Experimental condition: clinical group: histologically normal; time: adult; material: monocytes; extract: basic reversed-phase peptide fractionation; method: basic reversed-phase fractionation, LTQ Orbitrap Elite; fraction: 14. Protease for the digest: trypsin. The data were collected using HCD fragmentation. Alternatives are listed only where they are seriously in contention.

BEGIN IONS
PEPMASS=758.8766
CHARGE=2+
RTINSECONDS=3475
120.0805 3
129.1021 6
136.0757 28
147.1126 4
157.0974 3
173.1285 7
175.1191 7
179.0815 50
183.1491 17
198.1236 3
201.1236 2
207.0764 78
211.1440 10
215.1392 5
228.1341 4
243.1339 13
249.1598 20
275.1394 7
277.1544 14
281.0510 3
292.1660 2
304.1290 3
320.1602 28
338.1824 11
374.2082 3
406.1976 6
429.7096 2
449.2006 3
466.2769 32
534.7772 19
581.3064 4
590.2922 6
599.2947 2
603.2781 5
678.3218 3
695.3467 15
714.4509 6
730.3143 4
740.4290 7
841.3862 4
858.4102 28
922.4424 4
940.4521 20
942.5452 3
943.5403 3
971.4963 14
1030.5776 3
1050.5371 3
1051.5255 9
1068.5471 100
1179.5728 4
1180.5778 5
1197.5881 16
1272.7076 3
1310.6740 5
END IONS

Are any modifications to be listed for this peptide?
Yes, this peptide has carbamylation on the N-terminus.

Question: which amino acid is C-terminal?
Lysine [K].

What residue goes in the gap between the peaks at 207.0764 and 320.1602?
Spacing 113.0838 -> leucine or isoleucine (L/I), residue mass 113.0841.

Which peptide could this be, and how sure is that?
  (+43.01)-YLEPLYNDYRK, near certain, 99%

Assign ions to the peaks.
y8 = 1068.5471 | b1 = 207.0764 | a1 = 179.0815 | y3 = 466.2769 | b2 = 320.1602 | y6 = 858.4102 | immonium Y = 136.0757 | internal-LY-28 = 249.1598 | y8^2 = 534.7772 | internal-PL-28 = 183.1491 | y9 = 1197.5881 | y5 = 695.3467 | y7 = 971.4963 | internal-LY = 277.1544 | internal-LE = 243.1339 | internal-PL = 211.1440 | y8-17 = 1051.5255 | y1-18 = 129.1021 | y9-18^2 = 590.2922 | internal-PLYND = 603.2781 | internal-LE-28 = 215.1392 | y9-18+i = 1180.5778 | y10 = 1310.6740 | y9-18 = 1179.5728 | y4 = 581.3064 | y1 = 147.1126 | y6-17 = 841.3862 | y8-18 = 1050.5371 | b3 = 449.2006 | internal-PLY = 374.2082 | y5-17 = 678.3218 | a2 = 292.1660 | y6^2 = 429.7096 | y9^2 = 599.2947

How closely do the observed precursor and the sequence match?
The mass error is +1.9 ppm, as the calculated m/z is 758.8752.